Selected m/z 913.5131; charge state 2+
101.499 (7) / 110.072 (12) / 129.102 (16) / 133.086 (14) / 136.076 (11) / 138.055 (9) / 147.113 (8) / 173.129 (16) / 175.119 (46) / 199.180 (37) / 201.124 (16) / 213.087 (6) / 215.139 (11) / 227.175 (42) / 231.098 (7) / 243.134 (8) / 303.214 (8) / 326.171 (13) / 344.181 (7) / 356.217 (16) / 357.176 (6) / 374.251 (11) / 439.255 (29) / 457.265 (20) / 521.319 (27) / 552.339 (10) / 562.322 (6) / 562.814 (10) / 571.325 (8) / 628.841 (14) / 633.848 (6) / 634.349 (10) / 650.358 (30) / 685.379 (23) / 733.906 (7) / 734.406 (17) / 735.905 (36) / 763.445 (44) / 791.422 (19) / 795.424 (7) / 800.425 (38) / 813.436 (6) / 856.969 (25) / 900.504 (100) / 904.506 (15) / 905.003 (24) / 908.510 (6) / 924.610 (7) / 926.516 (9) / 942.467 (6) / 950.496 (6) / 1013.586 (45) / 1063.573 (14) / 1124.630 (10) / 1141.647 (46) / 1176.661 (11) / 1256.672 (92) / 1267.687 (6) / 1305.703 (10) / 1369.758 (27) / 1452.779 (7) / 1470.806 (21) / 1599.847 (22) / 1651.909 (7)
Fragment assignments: {"900.50": "y7", "1256.67": "y10", "1141.65": "y9", "175.12": "y1", "1013.59": "y8", "763.45": "y6", "227.18": "b2", "800.43": "y13++", "199.18": "a2", "735.91": "y12++", "650.36": "y5", "439.26": "b4-H2O", "521.32": "y4", "1369.76": "y11", "856.97": "y14++", "905.00": "p-NH3++", "685.38": "b6", "1599.85": "y13", "1470.81": "y12", "457.27": "b4", "791.42": "y13-H2O++", "356.22": "b3", "904.51": "p-H2O++", "1063.57": "b9", "628.84": "y10++", "326.17": "int LET-H2O", "110.07": "Imm-H", "1176.66": "b10", "374.25": "y3", "215.14": "int TI", "1124.63": "y9-NH3", "1305.70": "b11", "562.81": "y9-NH3++", "552.34": "b5-H2O", "926.52": "b8", "303.21": "y2", "243.13": "int LE", "571.33": "y9++", "344.18": "int LET", "1452.78": "b12", "795.42": "b7-H2O", "1651.91": "b14", "231.10": "int ET", "908.51": "b8-H2O", "562.32": "y9-H2O++", "357.18": "int IDQ", "213.09": "int ET-H2O", "813.44": "b7"}
Peptide: LLETIDQLHLEFAKR (99%)
Modified residues: none
Elemental formula: C83H136N22O24
Theoretical neutral mass: 1825.0098 Da
Error: +1.0 ppm
Intensity explained: 87%
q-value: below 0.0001
Protein's organism: Homo sapiens
Observed mass: 1825.012 Da

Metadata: Sample species: Homo sapiens. Experimental condition: material: right atrium biopsy; clinical group: mitral valve regurgitation; fraction: 5. Protease for the digest: trypsin. Instrument: Q Exactive (fragmentation by HCD).